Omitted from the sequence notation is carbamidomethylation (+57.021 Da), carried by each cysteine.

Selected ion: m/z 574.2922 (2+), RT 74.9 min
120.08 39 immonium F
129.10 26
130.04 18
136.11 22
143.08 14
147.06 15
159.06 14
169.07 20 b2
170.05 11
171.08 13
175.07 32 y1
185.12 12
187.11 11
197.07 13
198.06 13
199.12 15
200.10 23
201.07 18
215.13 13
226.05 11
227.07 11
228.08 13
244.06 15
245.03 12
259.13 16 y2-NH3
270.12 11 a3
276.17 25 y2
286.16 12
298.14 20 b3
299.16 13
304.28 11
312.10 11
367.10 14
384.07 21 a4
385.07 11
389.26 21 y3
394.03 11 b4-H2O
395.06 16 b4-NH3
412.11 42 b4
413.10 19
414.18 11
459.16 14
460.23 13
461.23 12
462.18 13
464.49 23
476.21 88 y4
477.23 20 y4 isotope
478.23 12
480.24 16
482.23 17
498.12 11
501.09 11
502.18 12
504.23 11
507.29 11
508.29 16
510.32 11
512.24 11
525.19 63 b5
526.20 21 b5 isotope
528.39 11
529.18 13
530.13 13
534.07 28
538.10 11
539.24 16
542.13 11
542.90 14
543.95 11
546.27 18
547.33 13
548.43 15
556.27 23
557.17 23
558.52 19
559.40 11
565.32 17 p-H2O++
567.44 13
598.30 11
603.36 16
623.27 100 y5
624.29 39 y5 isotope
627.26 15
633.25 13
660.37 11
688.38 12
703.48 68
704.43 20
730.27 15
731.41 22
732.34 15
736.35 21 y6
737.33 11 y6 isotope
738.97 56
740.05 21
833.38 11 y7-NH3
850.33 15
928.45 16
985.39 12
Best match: [Gln->pyro-Glu]-QGENLFSITR (prob. 0.99)
PTMs: cyclisation to pyroglutamate on the N-terminus | Calculated mass: 1146.5669 Da | Mass error: +2.5 ppm | Share of listed intensity explained: 35% | Bonds covered: 8 of 9 | Species: Exaiptasia diaphana | Measured neutral mass: 1146.570 Da

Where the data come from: The sample is from Exaiptasia diaphana. The sample: material: host tissue fraction (symbionts removed). Digestion of the proteins employed trypsin. Which instrument and fragmentation? Orbitrap Fusion Lumos and HCD. Fragment masses are of low resolution, good to about 0.5 m/z.